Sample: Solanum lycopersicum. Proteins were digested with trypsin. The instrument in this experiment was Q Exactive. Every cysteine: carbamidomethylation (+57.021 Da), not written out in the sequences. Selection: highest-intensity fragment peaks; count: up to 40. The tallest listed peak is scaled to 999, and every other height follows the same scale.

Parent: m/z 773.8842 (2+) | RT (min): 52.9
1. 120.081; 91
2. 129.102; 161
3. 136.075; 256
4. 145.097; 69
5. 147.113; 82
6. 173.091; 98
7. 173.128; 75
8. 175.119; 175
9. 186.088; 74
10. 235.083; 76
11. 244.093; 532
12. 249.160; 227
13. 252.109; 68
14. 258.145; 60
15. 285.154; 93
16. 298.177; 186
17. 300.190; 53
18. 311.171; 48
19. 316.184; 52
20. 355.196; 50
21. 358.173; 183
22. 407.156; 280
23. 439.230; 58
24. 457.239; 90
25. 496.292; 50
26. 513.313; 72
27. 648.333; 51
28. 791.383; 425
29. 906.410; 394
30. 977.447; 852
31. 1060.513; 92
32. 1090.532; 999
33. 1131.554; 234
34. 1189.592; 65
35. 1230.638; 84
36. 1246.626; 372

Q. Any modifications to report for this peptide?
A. No, there is none to report.

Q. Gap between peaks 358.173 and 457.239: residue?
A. The match is valine (V): gap 99.066, residue mass 99.068.

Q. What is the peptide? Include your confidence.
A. TAQGVIADGCNALTR
Confidence in the match: 99%

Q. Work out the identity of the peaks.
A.
ion	m/z
y1	175.119
y7	791.383
y8	906.410
y9	977.447
y10	1090.532
y11	1189.592
y12	1246.626
b2	173.091
b4	358.173
b5	457.239
b5-H2O	439.230
a2	145.097
int. QG	186.088
int. ADG	244.093
int. QGV	285.154